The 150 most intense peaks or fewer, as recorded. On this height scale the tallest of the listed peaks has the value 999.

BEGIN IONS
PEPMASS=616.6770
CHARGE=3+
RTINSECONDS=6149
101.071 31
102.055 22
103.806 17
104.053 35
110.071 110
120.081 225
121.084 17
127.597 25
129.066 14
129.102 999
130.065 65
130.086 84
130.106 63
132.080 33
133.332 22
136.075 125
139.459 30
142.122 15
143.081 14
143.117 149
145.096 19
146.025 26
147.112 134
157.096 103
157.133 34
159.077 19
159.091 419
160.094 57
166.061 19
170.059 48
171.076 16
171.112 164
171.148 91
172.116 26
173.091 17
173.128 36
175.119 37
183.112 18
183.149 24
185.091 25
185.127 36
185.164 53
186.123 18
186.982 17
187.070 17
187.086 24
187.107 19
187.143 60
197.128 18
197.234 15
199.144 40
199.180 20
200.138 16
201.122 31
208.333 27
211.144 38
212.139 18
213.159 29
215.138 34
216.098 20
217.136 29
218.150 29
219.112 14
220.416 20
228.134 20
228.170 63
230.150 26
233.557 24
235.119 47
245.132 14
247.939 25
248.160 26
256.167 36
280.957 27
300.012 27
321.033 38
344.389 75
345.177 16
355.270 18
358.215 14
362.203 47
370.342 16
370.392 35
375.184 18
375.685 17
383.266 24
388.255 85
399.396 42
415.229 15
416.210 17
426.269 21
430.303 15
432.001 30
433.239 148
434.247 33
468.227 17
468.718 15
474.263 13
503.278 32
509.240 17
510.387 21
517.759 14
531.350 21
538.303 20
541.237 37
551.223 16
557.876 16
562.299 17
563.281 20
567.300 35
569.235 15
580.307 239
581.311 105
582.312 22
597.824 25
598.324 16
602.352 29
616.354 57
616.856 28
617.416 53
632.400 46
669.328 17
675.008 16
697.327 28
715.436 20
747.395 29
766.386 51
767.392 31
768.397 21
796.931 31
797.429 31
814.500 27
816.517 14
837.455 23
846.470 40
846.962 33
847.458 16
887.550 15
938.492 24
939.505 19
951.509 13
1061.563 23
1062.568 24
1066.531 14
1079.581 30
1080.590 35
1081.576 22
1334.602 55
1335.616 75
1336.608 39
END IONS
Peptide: GVVVAIDKDVVLVDAGLK with a calcium ion in place of two protons (+37.947 Da) (unlocalised), probability 90%
From protein: Small ribosomal subunit protein bS1 (rpsA, P0AG69)
Protein positions: 26-43
Interpreted peaks:
129.102 → a2
130.086 → y1-NH3
130.106 → a2 iso1
147.112 → y1
157.096 → b2
228.170 → a3
256.167 → b3
358.215 → y7²⁺
383.266 → int(VVAI)
388.255 → y4
426.269 → b5
468.227 → b9²⁺
503.278 → y5
509.240 → b10-NH3²⁺
517.759 → b10²⁺
567.300 → b11²⁺
597.824 → y11²⁺
598.324 → y11²⁺ iso1
602.352 → y6
715.436 → y7
747.395 → y14²⁺
796.931 → y15²⁺
797.429 → y15²⁺ iso1
814.500 → y8
837.455 → y16-H2O²⁺
846.470 → y16²⁺
1066.531 → y10

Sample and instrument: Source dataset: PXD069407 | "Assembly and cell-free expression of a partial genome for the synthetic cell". Recorded for this sample: material: cell-free expression reaction (PURE system); time: 16 h at 37 °C; extract: tryptic digest. Enzymatic digestion was performed using trypsin. These spectra were measured on Q Exactive.